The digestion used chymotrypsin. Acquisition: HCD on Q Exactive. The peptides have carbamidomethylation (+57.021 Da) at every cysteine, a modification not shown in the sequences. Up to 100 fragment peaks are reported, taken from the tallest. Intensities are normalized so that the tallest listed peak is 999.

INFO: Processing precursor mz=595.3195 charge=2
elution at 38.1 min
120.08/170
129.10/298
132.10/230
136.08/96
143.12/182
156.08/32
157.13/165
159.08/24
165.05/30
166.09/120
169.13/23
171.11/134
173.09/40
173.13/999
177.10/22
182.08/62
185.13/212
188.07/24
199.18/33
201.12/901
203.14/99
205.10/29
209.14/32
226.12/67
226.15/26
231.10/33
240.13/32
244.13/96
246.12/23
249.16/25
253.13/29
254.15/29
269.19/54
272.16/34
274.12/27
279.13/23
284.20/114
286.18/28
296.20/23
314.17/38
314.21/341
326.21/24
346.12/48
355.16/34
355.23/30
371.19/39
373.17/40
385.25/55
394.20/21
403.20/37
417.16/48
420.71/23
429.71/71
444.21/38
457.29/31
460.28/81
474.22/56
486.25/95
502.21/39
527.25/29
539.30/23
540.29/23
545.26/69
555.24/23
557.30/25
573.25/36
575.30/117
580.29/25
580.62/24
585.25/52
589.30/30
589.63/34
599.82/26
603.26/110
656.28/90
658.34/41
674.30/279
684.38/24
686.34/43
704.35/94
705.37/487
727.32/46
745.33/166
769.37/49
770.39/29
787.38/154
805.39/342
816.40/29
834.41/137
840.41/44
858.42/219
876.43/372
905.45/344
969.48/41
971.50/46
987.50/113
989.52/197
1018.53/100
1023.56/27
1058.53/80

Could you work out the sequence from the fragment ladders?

Since the precursor at m/z 595.3195 has charge 2+, its neutral mass is 1188.624 Da.

The y ions, taken from the C-terminus, build up from water plus a proton (19.018):
y1 132.10: +113.08 = L/I
y2 203.14: +71.04 = A
y4 460.28: +257.14 = a gap that could be E + K, or R + T
y5 575.30: +115.02 = D
y6 704.35: +129.05 = E
y7 805.39: +101.04 = T
y8 876.43: +71.04 = A
y9 989.52: +113.09 = L/I
Last y ion to MH+: 200.11 = a gap that could be L/I + S, or T + V

b ladder, read from the N-terminal end, beginning with a proton (1.007):
b2 201.12: +200.11 = a gap that could be L/I + S, or T + V
b3 314.21: +113.09 = L/I
b4 385.25: +71.04 = A
b? 987.50: +602.25 = residues left unassigned
b? 1058.53: +71.03 = A
The last b ion falls 113.09 short of MH+ minus water, which corresponds to L/I

So far the sequence reads [200.11 Da]LATED[257.14 Da]AL, with masses in place of the unread parts. Any L could be I.

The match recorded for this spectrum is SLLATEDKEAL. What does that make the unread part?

- SL: calculated 200.116, observed 200.11
- KE: calculated 257.138, observed 257.14
The peptide's calculated mass is 1188.624 Da.

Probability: 0.99
Peak labels: 132.10 is y1, 173.13 is a2, 185.13 is y2-H2O, 201.12 is b2, 203.14 is y2, 231.10 is TE internal, 244.13 is DK internal, 286.18 is LAT internal, 296.20 is b3-H2O, 314.17 is y3-H2O, 314.21 is b3, 346.12 is TED internal, 355.16 is EDK-H2O internal, 373.17 is EDK internal, 385.25 is b4, 394.20 is y7-H2O(2+), 403.20 is y7(2+), 417.16 is ATED internal, 429.71 is y8-H2O(2+), 444.21 is DKEA internal, 460.28 is y4, 474.22 is TEDK internal, 486.25 is y9-H2O(2+), 502.21 is EDKE internal, 557.30 is y5-H2O, 575.30 is y5, 686.34 is y6-H2O, 704.35 is y6, 787.38 is y7-H2O, 805.39 is y7, 858.42 is y8-H2O, 876.43 is y8, 969.48 is b9-H2O, 971.50 is y9-H2O, 987.50 is b9, 989.52 is y9, 1058.53 is b10